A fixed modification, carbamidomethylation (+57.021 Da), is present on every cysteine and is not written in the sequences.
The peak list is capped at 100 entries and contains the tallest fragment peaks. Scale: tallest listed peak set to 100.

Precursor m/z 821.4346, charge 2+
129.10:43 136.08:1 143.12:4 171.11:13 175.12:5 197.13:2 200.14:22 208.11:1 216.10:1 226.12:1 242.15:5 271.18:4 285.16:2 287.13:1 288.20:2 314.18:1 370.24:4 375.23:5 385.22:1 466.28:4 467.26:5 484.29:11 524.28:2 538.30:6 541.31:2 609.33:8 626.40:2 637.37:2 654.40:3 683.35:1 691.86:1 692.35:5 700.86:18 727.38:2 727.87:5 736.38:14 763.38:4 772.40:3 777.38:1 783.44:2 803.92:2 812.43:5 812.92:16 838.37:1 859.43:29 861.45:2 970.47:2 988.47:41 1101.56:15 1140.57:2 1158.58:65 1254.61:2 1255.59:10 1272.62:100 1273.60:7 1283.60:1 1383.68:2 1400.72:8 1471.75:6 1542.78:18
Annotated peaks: 136.08 Y immonium, 143.12 a2+, 171.11 b2+, 175.12 y1+, 200.14 int. AK, 242.15 b3+, 271.18 y2-NH3+, 285.16 int. NGL, 288.20 y2+, 314.18 int. AKN, 370.24 b4+, 375.23 y3+, 385.22 int. AAKN, 466.28 b5-H2O+, 467.26 b5-NH3+, 484.29 b5+, 524.28 b6-NH3+, 538.30 y4+, 541.31 b6+, 609.33 y5+, 626.40 a7+, 637.37 b7-NH3+, 654.40 b7+, 691.86 y12-H2O++, 692.35 y12-NH3++, 700.86 y12++, 727.38 y13-H2O++, 727.87 y13-NH3++, 736.38 y13++, 763.38 y14-NH3++, 772.40 y6+, 783.44 b8+, 812.43 prec-H2O++, 812.92 prec-NH3++, 859.43 y7+, 970.47 y8-H2O+, 988.47 y8+, 1101.56 y9+, 1140.57 y10-H2O+, 1158.58 y10+, 1254.61 y11-H2O+, 1255.59 y11-NH3+, 1272.62 y11+, 1383.68 y12-NH3+, 1400.72 y12+, 1471.75 y13+, 1542.78 y14+
Peptide call: VAAKNGLESYAYSLR [high, 99%]
Mods: none
Molecular formula: C73H116N20O23
Share of listed intensity explained: 88%
Backbone bonds with an ion: 14 of 14
From protein: Heat shock protein 70 (SMACR_08900, A0A8S8ZGZ7)
Residues: 535-549
Observed mass: 1640.855 Da

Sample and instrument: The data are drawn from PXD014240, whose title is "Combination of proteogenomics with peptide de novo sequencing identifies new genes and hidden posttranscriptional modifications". The sample was taken from Sordaria macrospora. Conditions of this sample: strain: R19027 (wild type); genotype: wild type; genome: PRJNA391581; material: mycelium; time: 7 days; medium: BMM liquid medium; method: trypsin digestion, pH 8. The digest was prepared with trypsin.